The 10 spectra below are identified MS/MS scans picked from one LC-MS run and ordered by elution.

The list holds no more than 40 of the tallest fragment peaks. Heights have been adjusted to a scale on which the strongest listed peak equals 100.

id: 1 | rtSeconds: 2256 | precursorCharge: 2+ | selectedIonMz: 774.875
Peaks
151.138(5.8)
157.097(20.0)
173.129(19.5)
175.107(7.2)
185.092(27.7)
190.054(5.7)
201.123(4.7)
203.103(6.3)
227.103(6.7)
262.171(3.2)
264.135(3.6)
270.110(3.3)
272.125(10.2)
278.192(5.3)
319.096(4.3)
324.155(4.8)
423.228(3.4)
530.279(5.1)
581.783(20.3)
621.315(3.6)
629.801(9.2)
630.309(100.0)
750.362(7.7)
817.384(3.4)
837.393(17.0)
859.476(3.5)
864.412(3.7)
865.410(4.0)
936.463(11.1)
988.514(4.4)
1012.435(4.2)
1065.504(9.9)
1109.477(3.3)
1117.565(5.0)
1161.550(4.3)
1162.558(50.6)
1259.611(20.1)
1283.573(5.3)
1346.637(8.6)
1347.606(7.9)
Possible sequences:
  [+42.0106]-M[+15.9949]ELEEGK[+114.0429]AGSGLR (high, 90%)
Molecular formula: C62H105N19O25S
Intensity explained: 5%
Bonds covered: 5 of 12
Peaks accounted for:
190.054  b1
1117.565  y10
988.514  y9
319.096  b2
859.476  y8

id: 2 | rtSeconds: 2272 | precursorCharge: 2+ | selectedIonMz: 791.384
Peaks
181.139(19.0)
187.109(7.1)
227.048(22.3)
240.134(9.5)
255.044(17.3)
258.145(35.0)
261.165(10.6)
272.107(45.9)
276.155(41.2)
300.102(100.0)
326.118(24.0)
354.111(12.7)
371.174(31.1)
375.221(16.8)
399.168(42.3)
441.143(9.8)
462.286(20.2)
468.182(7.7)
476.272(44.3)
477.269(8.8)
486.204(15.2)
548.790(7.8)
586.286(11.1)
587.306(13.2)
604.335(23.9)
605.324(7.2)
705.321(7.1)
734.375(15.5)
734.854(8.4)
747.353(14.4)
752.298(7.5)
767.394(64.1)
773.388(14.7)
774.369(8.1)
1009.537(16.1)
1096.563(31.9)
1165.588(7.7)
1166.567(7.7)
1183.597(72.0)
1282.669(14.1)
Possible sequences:
  C[+125.0477]AVSSK[+114.0429]YQTVEK (high, 90%)
Peaks accounted for:
300.102  b2
1183.597  y9
767.394  y6
272.107  a2
476.272  y4
399.168  b3
276.155  y2
258.145  y2-H2O
1096.563  y8
371.174  a3
604.335  y5
375.221  y3
1009.537  y7
486.204  b4
1282.669  y10
587.306  y5-NH3
548.790  y8++
1165.588  y9-H2O
1166.567  y9-NH3
187.109  VS internal

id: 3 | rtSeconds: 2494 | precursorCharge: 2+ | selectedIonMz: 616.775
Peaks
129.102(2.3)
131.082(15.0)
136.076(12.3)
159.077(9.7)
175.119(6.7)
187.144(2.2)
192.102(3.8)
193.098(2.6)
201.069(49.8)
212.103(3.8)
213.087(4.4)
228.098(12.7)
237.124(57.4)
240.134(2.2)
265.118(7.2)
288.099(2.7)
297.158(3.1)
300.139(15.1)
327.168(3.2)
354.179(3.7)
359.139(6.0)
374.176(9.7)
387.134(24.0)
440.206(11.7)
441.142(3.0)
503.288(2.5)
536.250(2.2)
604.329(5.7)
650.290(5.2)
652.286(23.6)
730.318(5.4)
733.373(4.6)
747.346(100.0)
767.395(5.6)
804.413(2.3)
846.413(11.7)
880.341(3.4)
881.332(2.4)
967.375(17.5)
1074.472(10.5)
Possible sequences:
  SAC[+125.0477]VPNMTER (high, 90%)
Peaks accounted for:
747.346  y6
387.134  b3
131.082  a2
846.413  y7
1074.472  y8
374.176  y6++
159.077  b2
175.119  y1
359.139  a3
730.318  y6-NH3
650.290  y5
212.103  PN internal
536.250  y4

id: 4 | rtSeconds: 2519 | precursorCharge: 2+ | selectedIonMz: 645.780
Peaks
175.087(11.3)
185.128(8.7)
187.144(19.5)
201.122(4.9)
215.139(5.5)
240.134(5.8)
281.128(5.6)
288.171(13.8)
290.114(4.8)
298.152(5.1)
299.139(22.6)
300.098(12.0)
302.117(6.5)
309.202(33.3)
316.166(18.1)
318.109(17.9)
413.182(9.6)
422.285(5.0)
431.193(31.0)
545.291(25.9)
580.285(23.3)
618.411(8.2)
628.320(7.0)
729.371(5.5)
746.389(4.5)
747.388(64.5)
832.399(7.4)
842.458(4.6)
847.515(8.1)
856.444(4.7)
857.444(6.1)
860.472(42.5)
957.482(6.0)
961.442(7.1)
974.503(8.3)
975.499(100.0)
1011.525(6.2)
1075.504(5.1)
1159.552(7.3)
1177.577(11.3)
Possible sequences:
  TC[+125.0477]EGTEPWSR (high, 90%)
Peaks accounted for:
545.291  y4
832.399  y7
961.442  y8
302.117  a2

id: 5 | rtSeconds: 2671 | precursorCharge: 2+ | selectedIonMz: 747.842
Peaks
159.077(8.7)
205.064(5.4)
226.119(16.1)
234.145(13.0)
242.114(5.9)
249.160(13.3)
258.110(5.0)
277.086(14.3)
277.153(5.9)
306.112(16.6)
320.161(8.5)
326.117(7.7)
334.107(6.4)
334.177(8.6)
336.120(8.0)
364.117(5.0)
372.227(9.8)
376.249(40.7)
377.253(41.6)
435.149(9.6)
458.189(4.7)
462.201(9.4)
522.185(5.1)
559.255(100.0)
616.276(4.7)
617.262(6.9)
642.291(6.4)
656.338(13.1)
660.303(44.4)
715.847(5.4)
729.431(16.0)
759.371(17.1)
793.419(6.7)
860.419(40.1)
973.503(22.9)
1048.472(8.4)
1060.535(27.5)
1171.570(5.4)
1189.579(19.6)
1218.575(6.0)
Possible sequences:
  TGM[+15.9949]ESLTVTPC[+125.0477]SK (high, 90%)
Peaks accounted for:
559.255  y4
660.303  y5
860.419  y7
1060.535  y9
973.503  y8
1189.579  y10
759.371  y6
306.112  b3
277.086  M[+15.9949]E internal
234.145  y2
462.201  y3
159.077  b2
326.117  PC[+125.0477] internal
617.262  b6-H2O
642.291  y5-H2O
334.107  GM[+15.9949]E internal
242.114  b3-CH4SO
205.064  GM[+15.9949] internal
715.847  precursor-CH4SO++
1171.570  y10-H2O
522.185  b5
364.117  M[+15.9949]ES internal
458.189  b5-CH4SO

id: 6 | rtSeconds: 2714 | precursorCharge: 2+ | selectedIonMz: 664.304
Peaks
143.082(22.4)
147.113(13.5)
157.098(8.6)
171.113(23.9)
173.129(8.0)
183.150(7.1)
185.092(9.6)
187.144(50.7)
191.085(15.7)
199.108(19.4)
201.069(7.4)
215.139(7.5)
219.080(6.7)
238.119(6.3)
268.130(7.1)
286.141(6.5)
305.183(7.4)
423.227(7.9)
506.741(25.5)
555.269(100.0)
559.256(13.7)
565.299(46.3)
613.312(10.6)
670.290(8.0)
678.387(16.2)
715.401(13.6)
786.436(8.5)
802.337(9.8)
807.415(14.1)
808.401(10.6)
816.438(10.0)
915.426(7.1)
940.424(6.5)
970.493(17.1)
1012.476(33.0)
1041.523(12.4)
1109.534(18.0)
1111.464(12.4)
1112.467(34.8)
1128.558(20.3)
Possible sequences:
  SMPPLDQPSC[+125.0477]K (high, 90%)
Peaks accounted for:
555.269  y9++
1012.476  y8
506.741  y8++
1109.534  y9
191.085  a2
559.256  y4
147.113  y1
802.337  y6
670.290  y5-NH3
423.227  PPLD internal
201.069  b2-H2O
915.426  y7
219.080  b2
Apparently also in the isolation window: TPSAYELPYGTK (2+), giving b2 199.108, b3 286.141, y3 305.183, y5 565.299, y6 678.387, y8 970.493, y9 1041.523, y10 1128.558

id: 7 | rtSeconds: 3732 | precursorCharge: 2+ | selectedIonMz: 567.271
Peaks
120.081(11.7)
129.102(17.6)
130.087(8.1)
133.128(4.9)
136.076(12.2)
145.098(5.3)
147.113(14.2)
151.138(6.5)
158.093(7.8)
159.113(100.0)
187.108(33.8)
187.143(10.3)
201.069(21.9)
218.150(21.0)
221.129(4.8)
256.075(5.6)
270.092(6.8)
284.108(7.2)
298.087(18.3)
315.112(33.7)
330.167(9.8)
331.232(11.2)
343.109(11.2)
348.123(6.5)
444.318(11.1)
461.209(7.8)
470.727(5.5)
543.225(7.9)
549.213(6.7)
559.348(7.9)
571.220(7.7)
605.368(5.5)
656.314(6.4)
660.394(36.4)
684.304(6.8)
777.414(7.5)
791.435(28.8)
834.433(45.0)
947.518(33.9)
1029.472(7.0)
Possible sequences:
  NC[+125.0477]MTDLLAK (high, 90%)
Peaks accounted for:
660.394  y6
315.112  a2
791.435  y7
218.150  y2
129.102  y1-H2O
147.113  y1
331.232  y3
343.109  b2
444.318  y4
330.167  TDL internal
130.087  y1-NH3
559.348  y5
461.209  MTDL internal
348.123  MTD internal

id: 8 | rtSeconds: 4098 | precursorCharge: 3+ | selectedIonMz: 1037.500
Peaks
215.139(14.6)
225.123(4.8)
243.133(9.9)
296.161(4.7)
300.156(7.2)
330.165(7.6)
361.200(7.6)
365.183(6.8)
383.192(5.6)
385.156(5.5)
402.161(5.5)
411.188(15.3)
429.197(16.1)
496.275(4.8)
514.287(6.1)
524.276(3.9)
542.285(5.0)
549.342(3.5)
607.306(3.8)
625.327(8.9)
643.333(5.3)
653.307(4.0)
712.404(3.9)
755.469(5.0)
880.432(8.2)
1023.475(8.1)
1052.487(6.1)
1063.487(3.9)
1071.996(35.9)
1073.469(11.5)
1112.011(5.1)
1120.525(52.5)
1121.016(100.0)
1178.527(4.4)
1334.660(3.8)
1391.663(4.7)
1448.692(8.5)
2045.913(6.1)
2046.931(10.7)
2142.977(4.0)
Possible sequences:
  ELADITLDPPPNC[+125.0477]SAGPK[+114.0429]GDNIYEWR (high, 90%)
Peaks accounted for:
1120.525  y18++
1071.996  y17++
429.197  b4
411.188  b4-H2O
215.139  a2
2046.931  y16 iso1
243.133  b2
625.327  b6-H2O
1448.692  y11
880.432  y6
1023.475  y16++
361.200  y2
330.165  DIT internal
300.156  LAD internal
2045.913  y16
514.287  a5
1052.487  y8
643.333  b6
1112.011  y18-NH3++
542.285  b5
225.123  b2-H2O
296.161  b3-H2O
1391.663  y10
653.307  y4
2142.977  y17
1063.487  y17-NH3++
524.276  b5-H2O

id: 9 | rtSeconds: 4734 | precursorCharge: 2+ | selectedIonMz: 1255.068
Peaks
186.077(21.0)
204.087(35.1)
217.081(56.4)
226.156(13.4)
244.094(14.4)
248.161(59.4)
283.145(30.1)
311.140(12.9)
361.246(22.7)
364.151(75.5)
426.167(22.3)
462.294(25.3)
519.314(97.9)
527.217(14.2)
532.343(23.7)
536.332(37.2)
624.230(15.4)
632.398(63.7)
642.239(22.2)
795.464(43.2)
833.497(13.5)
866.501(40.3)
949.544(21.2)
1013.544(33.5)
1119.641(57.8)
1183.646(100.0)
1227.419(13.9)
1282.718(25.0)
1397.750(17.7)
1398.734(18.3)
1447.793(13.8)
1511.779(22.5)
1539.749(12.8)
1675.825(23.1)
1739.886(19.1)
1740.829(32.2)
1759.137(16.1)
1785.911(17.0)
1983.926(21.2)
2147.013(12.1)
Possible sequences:
  TDFYDQC[+125.0477]NDVGLM[+15.9949]AYLGTITK (high, 90%)
Peaks accounted for:
1183.646  y11
519.314  y5
364.151  b3
632.398  y6
248.161  y2
1119.641  y11-CH4SO
217.081  b2
795.464  y7
866.501  y8
1013.544  y9
283.145  FY-CO internal
462.294  y4
1282.718  y12
361.246  y3
1511.779  y14
426.167  DFY internal
642.239  b5
949.544  y9-CH4SO
1397.750  y13
624.230  b5-H2O
244.094  DQ internal
527.217  b4
1227.419  b9
1447.793  y14-CH4SO
311.140  FY internal

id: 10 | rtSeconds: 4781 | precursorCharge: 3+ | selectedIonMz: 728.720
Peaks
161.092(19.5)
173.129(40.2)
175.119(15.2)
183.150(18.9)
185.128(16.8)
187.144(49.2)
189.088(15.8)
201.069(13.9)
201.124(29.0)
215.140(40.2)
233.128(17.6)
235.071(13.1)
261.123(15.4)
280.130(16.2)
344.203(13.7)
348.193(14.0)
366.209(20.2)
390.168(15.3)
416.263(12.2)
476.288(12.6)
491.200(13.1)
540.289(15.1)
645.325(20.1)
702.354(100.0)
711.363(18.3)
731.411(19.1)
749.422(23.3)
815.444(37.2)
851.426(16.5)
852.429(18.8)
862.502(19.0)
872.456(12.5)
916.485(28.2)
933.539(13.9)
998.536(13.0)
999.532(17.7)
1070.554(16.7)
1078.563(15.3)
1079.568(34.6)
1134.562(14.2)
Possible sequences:
  TSPPPAIATTIAM[+15.9949]TLGNDLQR (high, 90%)
Molecular formula: C93H158N26O32S
Intensity explained: 35%
Bonds covered: 8 of 20
Peaks accounted for:
702.354  y6
815.444  y7
916.485  y8
645.325  y5
161.092  a2
1070.554  y10-CH4SO
189.088  b2
175.119  y1
1134.562  y10
998.536  y19++
476.288  PPPAI internal
416.263  y3

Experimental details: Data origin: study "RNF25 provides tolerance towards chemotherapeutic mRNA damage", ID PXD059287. The material is from Homo sapiens. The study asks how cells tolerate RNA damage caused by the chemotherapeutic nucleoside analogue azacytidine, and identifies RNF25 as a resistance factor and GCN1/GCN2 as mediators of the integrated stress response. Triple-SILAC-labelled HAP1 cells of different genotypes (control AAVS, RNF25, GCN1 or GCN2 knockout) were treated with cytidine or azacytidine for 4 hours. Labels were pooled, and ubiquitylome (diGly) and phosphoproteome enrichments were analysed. Recorded for this sample: strain: HAP1; material: cells; dose: 5 µM; time: 4 hours; extract: diGly (ubiquitin remnant) peptide enrichment. Enzyme used for proteolysis: trypsin. The fragmentation method was HCD, and the measurements were made on Q Exactive Plus.